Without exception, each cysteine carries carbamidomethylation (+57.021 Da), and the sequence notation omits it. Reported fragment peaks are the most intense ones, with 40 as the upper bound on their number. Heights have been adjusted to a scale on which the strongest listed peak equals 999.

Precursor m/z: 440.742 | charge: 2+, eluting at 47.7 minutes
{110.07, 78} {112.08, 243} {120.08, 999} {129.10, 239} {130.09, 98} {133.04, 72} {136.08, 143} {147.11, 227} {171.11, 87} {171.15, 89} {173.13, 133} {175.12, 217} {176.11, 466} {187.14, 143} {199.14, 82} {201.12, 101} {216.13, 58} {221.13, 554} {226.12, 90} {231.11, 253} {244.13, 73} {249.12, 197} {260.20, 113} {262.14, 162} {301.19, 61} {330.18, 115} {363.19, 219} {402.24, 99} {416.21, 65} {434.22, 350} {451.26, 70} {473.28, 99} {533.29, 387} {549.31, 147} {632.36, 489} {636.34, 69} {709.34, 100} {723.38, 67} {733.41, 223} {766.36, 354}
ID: FTVVATDK [0.99]
Modified residues: none
Intensity explained: 66%
Order taken from the database: none
Identified fragments: y1 147.11; y2 262.14; y3 363.19; y4 434.22; y5 533.29; y6 632.36; y7 733.41; b2 249.12; y1-H2O 129.10; y1-NH3 130.09; y2-H2O 244.13; y4-H2O 416.21; b2-H2O 231.11; b3-H2O 330.18; a2 221.13; int. VA 171.11; int. VV-CO 171.15; int. TV-CO 173.13; int. VV 199.14; int. TV 201.12; immonium F 120.08

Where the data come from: Proteolysis: trypsin. Instrument for these spectra: Q Exactive HF.